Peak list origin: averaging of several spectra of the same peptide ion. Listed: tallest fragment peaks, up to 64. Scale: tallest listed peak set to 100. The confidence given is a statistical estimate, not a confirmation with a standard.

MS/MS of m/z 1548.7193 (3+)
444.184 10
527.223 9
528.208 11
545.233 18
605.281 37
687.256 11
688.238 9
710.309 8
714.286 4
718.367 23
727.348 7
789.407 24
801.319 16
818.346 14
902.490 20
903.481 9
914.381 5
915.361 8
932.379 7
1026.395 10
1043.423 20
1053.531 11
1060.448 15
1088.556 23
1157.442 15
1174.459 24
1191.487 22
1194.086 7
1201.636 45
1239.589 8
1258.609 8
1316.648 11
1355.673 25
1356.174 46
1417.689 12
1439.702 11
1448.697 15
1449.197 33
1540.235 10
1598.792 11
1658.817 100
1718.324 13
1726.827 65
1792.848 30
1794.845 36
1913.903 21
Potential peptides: {"SNQNTC(cam)IN(deam)QMPC(cam)VSLGEPVERGDVLADGPSTDLGELALGQNMR": "80%", "SNQNTC(cam)INQMPC(cam)VSLGEPVER(cit)GDVLADGPSTDLGELALGQNMR": "5%"}
Peak assignments (best match):
605.281	y(5)+
718.367	y(6)+
789.407	y(7)+
902.490	y(8)+
1088.556	y(10)+
1201.636	y(11)+
1316.648	y(12)+
1417.689	y(13)+
1658.817	y(16)+
1355.673	y(26)++
1448.697	y(28)++
1726.827	y(33)++
1913.903	y(36)++
444.184	b(4)+
545.233	b(5)+
818.346	b(7)+
1439.702	y(28)-H2O++
1540.235	y(30)-NH3++
1718.324	y(33)-NH3++
527.223	b(5)-H2O+
528.208	b(5)-NH3+
687.256	b(6)-H2O+
688.238	b(6)-NH3+
801.319	b(7)-NH3+
915.361	b(8)-H2O+
1043.423	b(9)-H2O+
1174.459	b(10)-H2O+
903.481	y(8)+ iso1
1356.174	y(26)++ iso1
1449.197	y(28)++ iso1

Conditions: The sample under study is from Escherichia coli. Precursors were fragmented using HCD.